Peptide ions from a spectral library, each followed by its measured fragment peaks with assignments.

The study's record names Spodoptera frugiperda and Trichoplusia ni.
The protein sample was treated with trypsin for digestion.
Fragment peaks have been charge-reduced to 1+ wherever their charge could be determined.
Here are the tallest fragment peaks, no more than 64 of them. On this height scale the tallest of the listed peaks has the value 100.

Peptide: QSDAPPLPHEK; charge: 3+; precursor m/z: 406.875
110.072 = 92% [imm H] | 120.081 = 73% | 124.039 = 10% | 126.055 = 12% | 129.102 = 55% [y1-H2O] |
130.050 = 11% | 130.086 = 26% [y1-NH3] | 136.076 = 69% | 141.102 = 18% | 147.113 = 35% [y1] |
156.077 = 8% | 159.077 = 12% | 166.061 = 18% | 169.097 = 12% | 169.133 = 14% |
171.076 = 10% | 175.119 = 36% | 181.060 = 9% | 183.055 = 10% | 183.149 = 16% |
197.129 = 9% | 199.071 = 9% [b2-NH3] | 199.180 = 12% | 201.123 = 32% | 207.126 = 8% |
211.144 = 9% | 219.149 = 9% | 229.118 = 18% | 231.097 = 12% | 235.119 = 80% |
241.082 = 10% | 247.108 = 12% | 258.145 = 19% [y2-H2O] | 259.093 = 9% | 265.118 = 13% |
267.110 = 18% | 276.156 = 16% [y2] | 288.203 = 14% | 296.133 = 15% | 313.116 = 9% [b3-H2O] |
314.098 = 15% [b3-NH3] | 341.221 = 18% | 364.160 = 20% [int(PHE)] | 369.199 = 13% | 384.150 = 57% [b4-H2O] |
393.151 = 10% | 402.162 = 33% [b4] | 411.162 = 9% | 413.214 = 30% [y3] | 416.298 = 38% |
481.201 = 22% [b5-H2O] | 492.256 = 11% [y4-H2O] | 499.213 = 24% [b5] | 510.265 = 100% [y4] | 516.268 = 15% |
531.327 = 10% | 551.220 = 26% | 569.228 = 16% | 585.288 = 21% | 618.358 = 34% |
720.403 = 35% [y6] | 781.421 = 33% | 817.456 = 27% [y7] | 892.452 = 17%
ID confidence: 0.99

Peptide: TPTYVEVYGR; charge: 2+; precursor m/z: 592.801
110.072 = 5% | 120.081 = 37% | 136.076 = 30% [imm Y] | 145.097 = 5% | 153.102 = 8% |
155.081 = 10% | 158.092 = 10% [y1-NH3] | 169.134 = 6% | 171.113 = 74% [a2] | 173.092 = 14% |
175.119 = 24% [y1] | 179.048 = 5% | 181.097 = 21% [b2-H2O] | 183.076 = 8% | 197.128 = 7% |
199.108 = 61% [b2] | 201.087 = 23% | 201.123 = 6% [int(VE-CO)] | 215.114 = 7% [y2-NH3] | 219.113 = 6% |
219.149 = 5% | 229.118 = 11% [int(VE)] | 232.140 = 9% [y2] | 235.144 = 12% | 237.123 = 35% [int(TY-CO)] |
238.119 = 9% | 245.128 = 5% | 247.107 = 7% [int(TY-H2O)] | 254.150 = 8% | 263.136 = 11% |
265.118 = 17% [int(TY)] | 282.145 = 24% [b3-H2O] | 300.155 = 18% [b3] | 316.165 = 7% | 328.186 = 6% [int(VEV)] |
344.160 = 13% [int(PTY-H2O)] | 346.175 = 5% [int(TYV-H2O)] | 362.170 = 11% [int(PTY)] | 364.186 = 4% [int(TYV)] | 374.170 = 6% [int(YVE-H2O)] |
378.177 = 17% [y3-NH3] | 392.181 = 8% [int(YVE)] | 395.203 = 20% [y3] | 433.246 = 4% | 435.224 = 6% |
445.208 = 8% [b4-H2O] | 461.246 = 18% | 493.229 = 5% [int(TYVE)] | 494.207 = 7% | 494.272 = 44% [y4] |
572.276 = 8% | 589.305 = 18% | 605.301 = 10% [y5-H2O] | 623.314 = 79% [y5] | 722.382 = 100% [y6] |
736.373 = 29% | 883.441 = 24% | 885.445 = 100% [y7] | 942.468 = 7% | 968.481 = 7% [y8-H2O] |
982.510 = 5% | 986.493 = 96% [y8] | 996.477 = 8% | 1083.547 = 17% [y9]
ID confidence: 0.99